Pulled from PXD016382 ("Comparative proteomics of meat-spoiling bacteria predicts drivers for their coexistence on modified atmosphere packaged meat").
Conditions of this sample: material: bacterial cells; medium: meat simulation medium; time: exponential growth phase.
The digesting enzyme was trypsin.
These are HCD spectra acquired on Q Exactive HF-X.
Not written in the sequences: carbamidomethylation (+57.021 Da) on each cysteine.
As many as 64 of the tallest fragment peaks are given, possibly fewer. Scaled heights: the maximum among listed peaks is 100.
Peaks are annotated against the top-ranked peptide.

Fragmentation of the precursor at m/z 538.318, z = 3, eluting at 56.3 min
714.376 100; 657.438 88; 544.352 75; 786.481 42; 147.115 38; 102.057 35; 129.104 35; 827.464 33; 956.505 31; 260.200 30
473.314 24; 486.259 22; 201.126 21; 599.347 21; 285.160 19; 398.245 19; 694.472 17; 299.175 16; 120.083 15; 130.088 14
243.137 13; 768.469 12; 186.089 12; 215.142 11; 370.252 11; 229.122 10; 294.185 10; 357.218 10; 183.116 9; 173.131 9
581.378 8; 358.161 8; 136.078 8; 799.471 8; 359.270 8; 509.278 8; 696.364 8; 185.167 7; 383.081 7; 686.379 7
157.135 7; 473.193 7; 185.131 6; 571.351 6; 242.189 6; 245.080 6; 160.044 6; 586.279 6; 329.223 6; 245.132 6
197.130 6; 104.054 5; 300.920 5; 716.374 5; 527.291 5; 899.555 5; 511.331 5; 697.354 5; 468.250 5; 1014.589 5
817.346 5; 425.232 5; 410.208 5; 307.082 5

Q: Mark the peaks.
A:
* 147.115 = y1
* 260.200 = y2
* 359.270 = y3
* 473.314 = y4
* 544.352 = y5
* 657.438 = y6
* 329.223 = y6++
* 786.481 = y7
* 1014.589 = y9
* 686.379 = y12++
* 242.189 = b2
* 357.218 = b3
* 486.259 = b4
* 599.347 = b5
* 714.376 = b6
* 827.464 = b7
* 956.505 = b8
* 129.104 = y1-H2O
* 130.088 = y1-NH3
* 768.469 = y7-H2O
* 468.250 = b4-H2O
* 696.364 = b6-H2O
* 697.354 = b6-NH3
* 571.351 = a5
* 799.471 = a7
* 157.135 = LA-CO internal
* 185.131 = LA internal
* 186.089 = AN internal
* 201.126 = ID-CO internal
* 215.142 = EI-CO internal
* 229.122 = ID internal
* 243.137 = EI internal
* 245.080 = DE internal
* 285.160 = ANV internal
* 299.175 = LAN internal
* 398.245 = LANV internal
* 473.193 = DEID internal
* 102.057 = E immonium

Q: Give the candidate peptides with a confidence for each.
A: KIDEIDLELANVIK [0.99]